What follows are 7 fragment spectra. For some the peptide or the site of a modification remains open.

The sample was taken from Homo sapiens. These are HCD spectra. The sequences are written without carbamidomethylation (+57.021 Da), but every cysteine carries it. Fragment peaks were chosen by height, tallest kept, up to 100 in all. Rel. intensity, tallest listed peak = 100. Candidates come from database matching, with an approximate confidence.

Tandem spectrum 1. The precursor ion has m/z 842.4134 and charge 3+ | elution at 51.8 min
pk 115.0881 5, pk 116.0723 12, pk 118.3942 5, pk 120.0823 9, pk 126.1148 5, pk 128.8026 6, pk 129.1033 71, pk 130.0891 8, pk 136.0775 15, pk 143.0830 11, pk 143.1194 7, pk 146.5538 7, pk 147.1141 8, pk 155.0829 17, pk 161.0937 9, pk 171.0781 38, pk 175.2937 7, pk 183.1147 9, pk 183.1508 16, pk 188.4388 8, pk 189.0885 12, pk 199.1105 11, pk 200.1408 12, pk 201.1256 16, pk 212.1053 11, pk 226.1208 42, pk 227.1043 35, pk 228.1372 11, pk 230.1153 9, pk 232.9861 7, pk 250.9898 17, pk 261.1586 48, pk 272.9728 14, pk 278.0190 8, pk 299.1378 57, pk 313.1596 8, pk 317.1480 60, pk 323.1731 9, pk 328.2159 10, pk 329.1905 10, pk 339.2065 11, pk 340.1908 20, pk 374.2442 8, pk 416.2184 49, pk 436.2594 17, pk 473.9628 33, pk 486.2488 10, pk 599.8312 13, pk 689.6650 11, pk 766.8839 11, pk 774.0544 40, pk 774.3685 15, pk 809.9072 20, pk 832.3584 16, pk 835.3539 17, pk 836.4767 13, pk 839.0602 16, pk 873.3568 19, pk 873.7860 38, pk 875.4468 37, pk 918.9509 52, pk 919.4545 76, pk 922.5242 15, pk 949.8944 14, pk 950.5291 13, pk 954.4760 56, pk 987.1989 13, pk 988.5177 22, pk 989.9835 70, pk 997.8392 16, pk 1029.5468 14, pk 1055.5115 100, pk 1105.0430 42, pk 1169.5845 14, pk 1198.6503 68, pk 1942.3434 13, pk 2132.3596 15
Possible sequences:
- STQVMAASMSAFDPLKNQDEINK	0.99
Modified residues: none; Formula: C106H173N29O38S2; Theoretical neutral mass: 2524.1938 Da; Protein match: Protein TFG (TFG, Q92734); Protein's organism: Homo sapiens
Marked peaks:
- AA-CO internal, 115.0881
- Imm-F, 120.0823
- y1-H2O, 129.1033
- y1-NH3, 130.0891
- AA internal, 143.0830
- y1, 147.1141
- a2, 161.0937
- b2-H2O, 171.0781
- b2, 189.0885
- QV-CO internal, 200.1408
- TQ-H2O internal, 212.1053
- QV internal, 228.1372
- TQ internal, 230.1153
- y2, 261.1586
- b3-H2O, 299.1378
- b3, 317.1480
- y3, 374.2442
- b4, 416.2184
- y8-NH3(2+), 486.2488
- y10(2+), 599.8312
- y14(2+), 809.9072
- y16(2+), 918.9509
- y16(2+) M+1, 919.4545
- y17(2+), 954.4760
- y8, 988.5177
- y18(2+), 989.9835
- y19(2+), 1055.5115
- y20(2+), 1105.0430
- y10, 1198.6503

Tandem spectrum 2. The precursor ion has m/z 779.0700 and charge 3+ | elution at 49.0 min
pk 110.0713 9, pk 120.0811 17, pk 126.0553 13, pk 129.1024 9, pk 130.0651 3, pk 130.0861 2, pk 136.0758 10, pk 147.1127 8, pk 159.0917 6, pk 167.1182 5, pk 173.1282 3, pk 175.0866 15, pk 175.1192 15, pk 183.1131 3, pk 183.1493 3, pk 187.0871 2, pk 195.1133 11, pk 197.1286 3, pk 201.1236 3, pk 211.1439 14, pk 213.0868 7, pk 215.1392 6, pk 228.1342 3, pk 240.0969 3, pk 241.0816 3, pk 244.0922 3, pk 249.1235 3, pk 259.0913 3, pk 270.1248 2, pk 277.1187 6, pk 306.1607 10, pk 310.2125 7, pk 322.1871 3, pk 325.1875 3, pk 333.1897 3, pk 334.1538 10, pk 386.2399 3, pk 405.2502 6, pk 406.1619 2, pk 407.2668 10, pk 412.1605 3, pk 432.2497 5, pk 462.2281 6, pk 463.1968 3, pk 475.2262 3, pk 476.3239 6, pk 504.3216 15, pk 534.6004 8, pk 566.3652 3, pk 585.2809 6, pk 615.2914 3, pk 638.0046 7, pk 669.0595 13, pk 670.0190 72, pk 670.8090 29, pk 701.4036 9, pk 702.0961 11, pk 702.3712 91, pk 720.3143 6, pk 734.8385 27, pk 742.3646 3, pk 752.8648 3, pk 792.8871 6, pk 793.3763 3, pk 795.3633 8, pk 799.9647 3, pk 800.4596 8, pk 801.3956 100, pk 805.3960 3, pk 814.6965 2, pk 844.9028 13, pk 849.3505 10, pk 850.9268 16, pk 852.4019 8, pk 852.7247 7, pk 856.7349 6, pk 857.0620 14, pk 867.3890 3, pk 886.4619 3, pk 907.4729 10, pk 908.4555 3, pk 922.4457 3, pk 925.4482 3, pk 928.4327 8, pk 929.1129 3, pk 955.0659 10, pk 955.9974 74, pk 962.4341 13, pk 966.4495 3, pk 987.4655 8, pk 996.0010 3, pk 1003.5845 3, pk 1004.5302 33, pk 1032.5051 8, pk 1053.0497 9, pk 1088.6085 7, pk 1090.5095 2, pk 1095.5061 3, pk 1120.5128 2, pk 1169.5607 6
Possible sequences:
- ETPPPLVPPAAREWN(+0.98)LPPNAPA	0.55
- ETPPPLVPPAAREWNLPPN(+0.98)APA	0.35
Protein match: Methylosome protein WDR77 (WDR77, Q9BQA1); Protein's organism: Homo sapiens
Marked peaks (first sequence):
- Imm-W, 159.0917
- b2-H2O, 213.0868
- y19(3+), 670.0190
- y20(3+), 702.3712
- y14(2+), 752.8648
- y15-NH3(2+), 792.8871
- y15(2+), 801.3956
- y16(2+), 850.9268
- y17(2+), 907.4729
- y18(2+), 955.9974
- y19-NH3(2+), 996.0010
- y19(2+), 1004.5302
- y20(2+), 1053.0497

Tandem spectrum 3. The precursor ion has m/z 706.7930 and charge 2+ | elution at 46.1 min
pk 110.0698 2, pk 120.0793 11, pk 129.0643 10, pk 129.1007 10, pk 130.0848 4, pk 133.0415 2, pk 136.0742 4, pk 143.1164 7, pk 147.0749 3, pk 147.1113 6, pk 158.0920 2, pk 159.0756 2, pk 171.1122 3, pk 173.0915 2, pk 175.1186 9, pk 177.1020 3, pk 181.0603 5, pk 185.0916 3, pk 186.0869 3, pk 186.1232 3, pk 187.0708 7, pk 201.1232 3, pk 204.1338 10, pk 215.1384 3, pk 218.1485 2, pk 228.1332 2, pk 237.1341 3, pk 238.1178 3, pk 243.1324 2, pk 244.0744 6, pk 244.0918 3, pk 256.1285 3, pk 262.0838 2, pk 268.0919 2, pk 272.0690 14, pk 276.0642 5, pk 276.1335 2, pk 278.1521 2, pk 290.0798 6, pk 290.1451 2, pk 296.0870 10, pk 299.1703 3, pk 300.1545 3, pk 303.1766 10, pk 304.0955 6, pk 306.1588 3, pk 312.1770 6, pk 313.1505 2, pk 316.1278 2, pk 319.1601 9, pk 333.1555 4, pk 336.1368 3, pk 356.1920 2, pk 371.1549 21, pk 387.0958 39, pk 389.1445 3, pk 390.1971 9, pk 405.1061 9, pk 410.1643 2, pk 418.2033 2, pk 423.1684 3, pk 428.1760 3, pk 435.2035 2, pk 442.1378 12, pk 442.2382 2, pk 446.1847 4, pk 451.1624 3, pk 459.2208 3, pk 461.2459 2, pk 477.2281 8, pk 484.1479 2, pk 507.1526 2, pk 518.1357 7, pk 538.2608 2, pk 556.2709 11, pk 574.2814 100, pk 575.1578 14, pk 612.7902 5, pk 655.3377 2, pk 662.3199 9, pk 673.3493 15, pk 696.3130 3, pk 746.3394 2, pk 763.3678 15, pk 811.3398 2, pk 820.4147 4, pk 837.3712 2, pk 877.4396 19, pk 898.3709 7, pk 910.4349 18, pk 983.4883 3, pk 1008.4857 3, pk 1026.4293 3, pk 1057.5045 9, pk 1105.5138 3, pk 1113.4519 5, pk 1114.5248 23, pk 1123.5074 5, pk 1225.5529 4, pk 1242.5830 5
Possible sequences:
- ECDMGFVPSADGK	0.99
Modified residues: only the fixed ones; Formula: C58H89N15O22S2; Theoretical neutral mass: 1411.5748 Da; Protein match: Fibrillin-1 (FBN1, P35555); Protein's organism: Homo sapiens
Marked peaks:
- Imm-F, 120.0793
- y1-H2O, 129.1007
- y1-NH3, 130.0848
- Imm-C(cam), 133.0415
- y1, 147.1113
- SA internal, 159.0756
- PS internal, 185.0916
- y2-H2O, 186.1232
- AD internal, 187.0708
- y2, 204.1338
- PSA-H2O internal, 238.1178
- ADG internal, 244.0918
- PSA internal, 256.1285
- a2, 262.0838
- b2-H2O, 272.0690
- CD internal, 276.0642
- b2, 290.0798
- DMG internal, 304.0955
- y3, 319.1601
- MGF internal, 336.1368
- PSAD internal, 371.1549
- b3-H2O, 387.0958
- y4, 390.1971
- b3, 405.1061
- PSADG internal, 428.1760
- MGFV internal, 435.2035
- DMGF internal, 451.1624
- y5-H2O, 459.2208
- y5, 477.2281
- b4-H2O, 518.1357
- y6-H2O, 556.2709
- y6, 574.2814
- b5-H2O, 575.1578
- y7-H2O, 655.3377
- y7, 673.3493
- y8, 820.4147
- y9, 877.4396
- y10, 1008.4857
- y11, 1123.5074

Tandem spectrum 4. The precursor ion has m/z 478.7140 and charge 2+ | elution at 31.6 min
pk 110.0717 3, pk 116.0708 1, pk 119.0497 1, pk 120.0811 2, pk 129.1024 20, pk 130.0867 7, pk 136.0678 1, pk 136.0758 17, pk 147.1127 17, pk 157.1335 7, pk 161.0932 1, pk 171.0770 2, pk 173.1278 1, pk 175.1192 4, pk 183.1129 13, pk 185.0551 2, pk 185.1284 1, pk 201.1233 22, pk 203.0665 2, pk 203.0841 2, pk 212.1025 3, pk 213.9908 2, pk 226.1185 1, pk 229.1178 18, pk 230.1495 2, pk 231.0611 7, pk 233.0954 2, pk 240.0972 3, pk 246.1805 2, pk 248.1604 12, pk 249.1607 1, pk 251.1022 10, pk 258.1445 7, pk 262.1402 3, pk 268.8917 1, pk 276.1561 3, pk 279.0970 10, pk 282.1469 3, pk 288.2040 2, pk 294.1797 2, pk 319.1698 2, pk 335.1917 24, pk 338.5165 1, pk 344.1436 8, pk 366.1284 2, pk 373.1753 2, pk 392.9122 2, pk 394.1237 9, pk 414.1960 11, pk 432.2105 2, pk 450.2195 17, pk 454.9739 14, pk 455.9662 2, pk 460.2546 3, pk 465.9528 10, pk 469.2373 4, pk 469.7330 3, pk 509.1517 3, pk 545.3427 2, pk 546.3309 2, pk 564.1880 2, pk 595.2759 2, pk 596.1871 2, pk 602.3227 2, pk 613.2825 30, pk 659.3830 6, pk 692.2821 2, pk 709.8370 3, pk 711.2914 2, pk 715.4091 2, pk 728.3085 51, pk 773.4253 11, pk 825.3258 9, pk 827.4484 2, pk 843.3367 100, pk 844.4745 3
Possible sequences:
- IDDYDSTK	0.99
Modified residues: none; Formula: C40H61N9O18; Theoretical neutral mass: 955.4135 Da; Protein match: Secretogranin-3 (SCG3, Q8WXD2); Protein's organism: Homo sapiens
Marked peaks:
- y1-H2O, 129.1024
- y1-NH3, 130.0867
- Imm-Y, 136.0758
- y1, 147.1127
- DS-H2O internal, 185.0551
- a2, 201.1233
- DS internal, 203.0665
- b2, 229.1178
- y2-H2O, 230.1495
- DD internal, 231.0611
- y2, 248.1604
- DY-CO internal, 251.1022
- DY internal, 279.0970
- y3, 335.1917
- b3, 344.1436
- YDS internal, 366.1284
- DDY internal, 394.1237
- y4-H2O, 432.2105
- y4, 450.2195
- DDYD internal, 509.1517
- y5-H2O, 595.2759
- y5, 613.2825
- y6, 728.3085
- y7-H2O, 825.3258
- y7, 843.3367

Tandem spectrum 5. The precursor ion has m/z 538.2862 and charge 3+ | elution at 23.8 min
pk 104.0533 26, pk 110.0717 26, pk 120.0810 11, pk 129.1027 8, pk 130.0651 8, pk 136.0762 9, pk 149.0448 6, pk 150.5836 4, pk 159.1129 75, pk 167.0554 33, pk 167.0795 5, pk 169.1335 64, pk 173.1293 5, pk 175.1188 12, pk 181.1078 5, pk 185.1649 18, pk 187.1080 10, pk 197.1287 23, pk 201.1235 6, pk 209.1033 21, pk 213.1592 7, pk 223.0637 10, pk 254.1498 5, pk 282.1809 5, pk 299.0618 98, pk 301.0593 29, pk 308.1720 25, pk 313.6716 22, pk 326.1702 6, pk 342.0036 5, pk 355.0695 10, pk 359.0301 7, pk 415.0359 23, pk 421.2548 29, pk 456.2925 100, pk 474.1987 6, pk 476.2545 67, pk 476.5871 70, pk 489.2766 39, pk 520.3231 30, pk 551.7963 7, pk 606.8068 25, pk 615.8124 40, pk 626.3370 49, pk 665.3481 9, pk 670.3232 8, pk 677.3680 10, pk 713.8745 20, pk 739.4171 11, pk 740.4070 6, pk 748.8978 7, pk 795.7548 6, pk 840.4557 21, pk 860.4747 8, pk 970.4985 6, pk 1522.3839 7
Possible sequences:
- SVPVENFTIHGGLSR	0.99
Modified residues: none; Formula: C71H113N21O22; Theoretical neutral mass: 1611.8369 Da; Protein match: 2-oxoglutarate dehydrogenase complex component E1 (OGDH, Q02218); Protein's organism: Homo sapiens
Marked peaks:
- Imm-H, 110.0717
- Imm-F, 120.0810
- a2, 159.1129
- y1, 175.1188
- b2, 187.1080
- IHG internal, 308.1720
- y6(2+), 313.6716
- PVE internal, 326.1702
- y13(3+), 476.2545
- y13(3+) M+1, 476.5871
- y5, 489.2766
- y11-H2O(2+), 606.8068
- y11(2+), 615.8124
- y6, 626.3370
- y12(2+), 665.3481
- y13(2+), 713.8745
- y7, 739.4171

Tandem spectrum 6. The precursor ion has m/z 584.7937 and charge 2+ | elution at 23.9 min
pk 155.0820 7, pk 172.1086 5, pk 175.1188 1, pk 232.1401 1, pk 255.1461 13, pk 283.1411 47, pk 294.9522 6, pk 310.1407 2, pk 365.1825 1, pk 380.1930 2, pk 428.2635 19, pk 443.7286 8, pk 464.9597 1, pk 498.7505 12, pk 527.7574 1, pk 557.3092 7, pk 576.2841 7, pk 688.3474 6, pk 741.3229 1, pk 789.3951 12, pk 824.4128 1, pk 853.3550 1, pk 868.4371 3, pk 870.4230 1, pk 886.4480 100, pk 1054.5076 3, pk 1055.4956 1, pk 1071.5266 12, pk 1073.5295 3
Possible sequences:
- PGQPTMEPVGR	0.99
Modified residues: none; Formula: C49H81N15O16S; Theoretical neutral mass: 1167.5706 Da; Protein match: Protein FAM9A (FAM9A, Q8IZU1); Protein's organism: Homo sapiens
Marked peaks:
- b2, 155.0820
- y1, 175.1188
- y2, 232.1401
- a3, 255.1461
- b3, 283.1411
- b4, 380.1930
- y4, 428.2635
- y8(2+), 443.7286
- y9-H2O(2+), 498.7505
- y10-NH3(2+), 527.7574
- y5, 557.3092
- prec-NH3(2+), 576.2841
- y6, 688.3474
- b7, 741.3229
- y7, 789.3951
- y8-H2O, 868.4371
- y8, 886.4480
- y10-NH3, 1054.5076
- y10, 1071.5266

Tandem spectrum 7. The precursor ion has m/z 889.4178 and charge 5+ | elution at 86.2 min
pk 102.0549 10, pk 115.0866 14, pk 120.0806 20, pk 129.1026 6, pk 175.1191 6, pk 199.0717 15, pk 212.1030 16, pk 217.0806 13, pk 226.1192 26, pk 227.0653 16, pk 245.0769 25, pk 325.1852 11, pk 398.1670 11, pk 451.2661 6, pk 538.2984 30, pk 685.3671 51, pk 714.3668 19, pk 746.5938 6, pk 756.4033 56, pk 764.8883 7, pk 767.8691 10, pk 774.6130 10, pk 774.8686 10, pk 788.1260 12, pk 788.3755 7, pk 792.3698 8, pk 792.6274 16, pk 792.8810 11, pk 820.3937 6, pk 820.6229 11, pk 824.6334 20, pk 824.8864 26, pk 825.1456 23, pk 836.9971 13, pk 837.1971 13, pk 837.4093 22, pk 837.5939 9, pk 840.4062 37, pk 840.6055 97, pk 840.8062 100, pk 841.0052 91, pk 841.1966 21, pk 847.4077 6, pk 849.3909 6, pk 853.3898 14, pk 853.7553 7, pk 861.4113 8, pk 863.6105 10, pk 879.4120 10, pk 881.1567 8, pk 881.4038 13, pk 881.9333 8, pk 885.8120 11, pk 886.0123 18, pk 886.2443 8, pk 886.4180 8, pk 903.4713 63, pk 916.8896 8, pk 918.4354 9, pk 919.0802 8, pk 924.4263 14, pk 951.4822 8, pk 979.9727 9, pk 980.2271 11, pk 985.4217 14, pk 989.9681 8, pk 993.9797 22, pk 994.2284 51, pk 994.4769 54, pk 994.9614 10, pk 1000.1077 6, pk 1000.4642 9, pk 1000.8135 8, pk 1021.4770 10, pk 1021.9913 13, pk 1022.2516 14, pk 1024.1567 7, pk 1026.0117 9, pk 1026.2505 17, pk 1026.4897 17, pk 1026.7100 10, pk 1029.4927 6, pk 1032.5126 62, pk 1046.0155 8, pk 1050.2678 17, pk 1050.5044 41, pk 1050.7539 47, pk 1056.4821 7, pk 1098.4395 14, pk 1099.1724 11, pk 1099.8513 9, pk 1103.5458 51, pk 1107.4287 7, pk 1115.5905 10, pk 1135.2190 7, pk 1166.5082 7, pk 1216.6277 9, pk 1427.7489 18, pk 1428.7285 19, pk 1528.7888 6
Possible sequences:
- EDPQGDAAQKTDTSHHDQDHPTFN(+0.98)KITPNLAEFAFSLYR	0.35
- EDPQGDAAQKTDTSHHDQDHPTFNKITPNLAEFAFSLYR picked at isotope +1	0.35
- EDPQGDAAQ(+0.98)KTDTSHHDQDHPTFNKITPNLAEFAFSLYR	0.05
- EDPQ(+0.98)GDAAQKTDTSHHDQDHPTFNKITPNLAEFAFSLYR	0.05
Protein match: Alpha-1-antitrypsin (SERPINA1, P01009); Protein's organism: Homo sapiens
Marked peaks (first sequence):
- a1, 102.0549
- Imm-F, 120.0806
- y1, 175.1191
- a2, 217.0806
- b2-H2O, 227.0653
- b2, 245.0769
- PNL internal, 325.1852
- DPQG internal, 398.1670
- y3, 451.2661
- y4, 538.2984
- y5, 685.3671
- y12(2+), 714.3668
- y6, 756.4033
- y13(2+), 764.8883
- y37(5+), 840.6055
- y37(5+) M+1, 840.8062
- y37(5+) M+2, 841.0052
- y38(5+), 863.6105
- prec-H2O(5+), 885.8120
- prec-NH3(5+), 886.0123
- y7, 903.4713
- y26(3+), 1029.4927
- y8, 1032.5126
- b20-H2O(2+), 1098.4395
- y9, 1103.5458
- y19(2+), 1115.5905
- y29(3+), 1135.2190
- y10, 1216.6277
- y12, 1427.7489
- y13, 1528.7888